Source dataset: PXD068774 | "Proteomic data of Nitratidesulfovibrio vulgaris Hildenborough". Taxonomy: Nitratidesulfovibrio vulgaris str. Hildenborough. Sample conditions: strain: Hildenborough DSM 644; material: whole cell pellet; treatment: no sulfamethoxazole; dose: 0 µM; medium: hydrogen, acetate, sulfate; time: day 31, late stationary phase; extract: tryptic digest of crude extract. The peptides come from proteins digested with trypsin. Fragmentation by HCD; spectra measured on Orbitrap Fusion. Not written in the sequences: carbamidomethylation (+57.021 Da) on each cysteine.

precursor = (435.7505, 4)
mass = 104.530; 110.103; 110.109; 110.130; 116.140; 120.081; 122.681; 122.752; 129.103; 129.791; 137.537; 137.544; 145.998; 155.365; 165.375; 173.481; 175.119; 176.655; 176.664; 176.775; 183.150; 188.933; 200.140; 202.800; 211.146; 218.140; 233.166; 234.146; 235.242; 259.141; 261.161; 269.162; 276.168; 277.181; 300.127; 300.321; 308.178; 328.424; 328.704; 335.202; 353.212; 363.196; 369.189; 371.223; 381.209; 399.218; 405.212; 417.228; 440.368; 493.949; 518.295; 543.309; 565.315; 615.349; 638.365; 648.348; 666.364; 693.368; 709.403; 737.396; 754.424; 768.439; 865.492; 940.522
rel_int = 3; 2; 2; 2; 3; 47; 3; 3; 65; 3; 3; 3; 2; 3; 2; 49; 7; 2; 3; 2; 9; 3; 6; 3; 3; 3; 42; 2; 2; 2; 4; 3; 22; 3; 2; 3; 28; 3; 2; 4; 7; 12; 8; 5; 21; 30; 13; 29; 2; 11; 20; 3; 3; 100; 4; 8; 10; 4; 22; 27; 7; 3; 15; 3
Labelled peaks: 175.119: y1 | 276.168: y2 | 405.212: y3 | 518.295: y4 | 615.349: y5 | 308.178: y5 2+ | 371.223: y10 3+ | 493.949: y13 3+ | 261.161: b2 | 259.141: y2-NH3 | 233.166: a2 | 183.150: internal PL-CO | 200.140: internal AK | 211.146: internal PL | 369.189: internal PDR | 565.315: internal PDRPV | 666.364: internal PDRPVT | 120.081: F immonium
Rank 1: IFPDRPVTAKPLETR
Confidence: 0.99
Could also be: nothing close
Molecular formula: C79H130N22O22
Precursor error: -0.1 ppm
Cleavages seen: 7 of 14
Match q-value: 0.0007
Residues whose order the peaks leave open: I1-F2, P3-R5, P6-K10